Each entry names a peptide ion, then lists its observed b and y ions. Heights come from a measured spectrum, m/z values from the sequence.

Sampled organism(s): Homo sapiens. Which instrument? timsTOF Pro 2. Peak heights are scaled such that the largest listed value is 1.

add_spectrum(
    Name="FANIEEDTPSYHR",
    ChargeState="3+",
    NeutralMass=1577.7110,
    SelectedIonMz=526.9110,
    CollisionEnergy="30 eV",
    peaks=[(330.167,1.00,"y5(2+)"),(562.273,0.34,"y4"),(575.282,0.54,"b5"),(659.326,0.49,"y5"),(704.325,0.51,"b6"),(760.374,0.50,"y6"),(1004.443,0.46,"y8")]
)

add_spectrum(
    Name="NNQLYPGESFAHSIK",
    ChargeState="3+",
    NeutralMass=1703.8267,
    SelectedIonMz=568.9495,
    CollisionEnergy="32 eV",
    peaks=[(347.229,0.57,"y3"),(357.152,0.44,"b3"),(536.775,1.00,"y10(2+)"),(555.325,0.32,"y5"),(618.306,0.50,"y11(2+)"),(674.848,0.55,"y12(2+)"),(702.393,0.72,"y6"),(730.352,0.44,"b6"),(789.425,0.23,"y7"),(918.468,0.35,"y8"),(975.489,0.65,"y9"),(1072.542,0.29,"y10")]
)

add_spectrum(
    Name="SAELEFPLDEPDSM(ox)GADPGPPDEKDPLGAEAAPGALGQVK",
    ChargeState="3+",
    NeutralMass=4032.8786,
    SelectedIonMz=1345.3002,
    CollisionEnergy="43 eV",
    peaks=[(401.203,0.70,"b4"),(431.261,0.68,"y4"),(530.246,0.79,"b5"),(677.314,0.68,"b6"),(747.402,1.00,"y16(2+)"),(769.457,0.52,"y8"),(774.367,0.15,"b7"),(840.494,0.49,"y9"),(887.451,0.94,"b8"),(933.484,0.42,"y19(2+)"),(1107.574,0.86,"y23(2+)"),(1346.150,0.40,"y28(2+)"),(1574.225,0.56,"y32(2+)")]
)

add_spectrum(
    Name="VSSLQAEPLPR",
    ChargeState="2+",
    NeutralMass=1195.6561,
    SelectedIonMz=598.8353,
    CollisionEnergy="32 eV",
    peaks=[(272.172,0.28,"y2"),(385.256,0.23,"y3"),(387.224,0.56,"b4"),(482.309,0.87,"y4"),(515.282,0.46,"b5"),(586.320,0.23,"b6"),(611.351,0.60,"y5"),(682.388,1.00,"y6"),(715.362,0.23,"b7"),(810.447,0.66,"y7"),(812.415,0.16,"b8"),(923.531,0.29,"y8"),(925.499,0.13,"b9"),(1010.563,0.11,"y9"),(1022.552,0.17,"b10"),(1097.595,0.38,"y10")]
)

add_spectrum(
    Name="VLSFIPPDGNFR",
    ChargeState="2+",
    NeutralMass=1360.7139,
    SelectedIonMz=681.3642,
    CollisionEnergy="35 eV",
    peaks=[(300.192,0.71,"b3"),(447.260,0.94,"b4"),(560.344,1.00,"b5"),(608.279,0.73,"y5"),(705.331,0.81,"y6"),(802.384,0.81,"y7"),(869.477,0.59,"b8"),(926.498,0.61,"b9"),(1149.569,0.91,"y10")]
)

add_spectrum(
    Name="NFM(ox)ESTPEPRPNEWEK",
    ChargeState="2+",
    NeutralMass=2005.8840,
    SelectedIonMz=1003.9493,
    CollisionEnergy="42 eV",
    peaks=[(462.235,0.44,"y3"),(538.197,0.55,"b4"),(625.229,1.00,"b5"),(952.372,0.50,"b8"),(1055.527,0.40,"y8"),(1184.569,0.35,"y9"),(1281.622,0.41,"y10")]
)

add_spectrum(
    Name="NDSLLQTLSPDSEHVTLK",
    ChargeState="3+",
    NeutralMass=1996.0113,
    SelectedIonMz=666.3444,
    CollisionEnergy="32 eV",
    peaks=[(230.077,0.69,"b2"),(317.109,0.58,"b3"),(361.245,0.62,"y3"),(430.193,0.78,"b4"),(460.313,0.34,"y4"),(464.740,0.65,"y8(2+)"),(513.267,0.83,"y9(2+)"),(543.277,1.00,"b5"),(556.783,0.48,"y10(2+)"),(597.372,0.59,"y5"),(613.325,0.59,"y11(2+)"),(663.849,0.99,"y12(2+)"),(671.336,0.47,"b6"),(726.414,0.67,"y6"),(727.878,0.50,"y13(2+)"),(772.384,0.42,"b7"),(784.420,0.49,"y14(2+)"),(813.446,0.37,"y7"),(840.962,0.23,"y15(2+)"),(884.478,0.49,"y16(2+)"),(885.468,0.42,"b8"),(928.473,0.27,"y8"),(1025.526,0.22,"y9"),(1112.558,0.89,"y10"),(1225.642,0.44,"y11"),(1326.690,0.40,"y12")]
)

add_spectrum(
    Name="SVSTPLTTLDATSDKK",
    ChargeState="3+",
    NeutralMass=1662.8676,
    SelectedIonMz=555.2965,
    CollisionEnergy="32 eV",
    peaks=[(275.208,0.33,"y2"),(325.179,0.39,"y6(2+)"),(390.235,0.35,"y3"),(477.267,0.38,"y4"),(578.314,0.41,"y5"),(645.351,1.00,"y12(2+)"),(649.352,0.63,"y6"),(695.875,0.50,"y13(2+)"),(739.391,0.60,"y14(2+)"),(764.378,0.28,"y7"),(877.463,0.39,"y8"),(978.510,0.51,"y9"),(1079.558,0.09,"y10"),(1289.695,0.31,"y12")]
)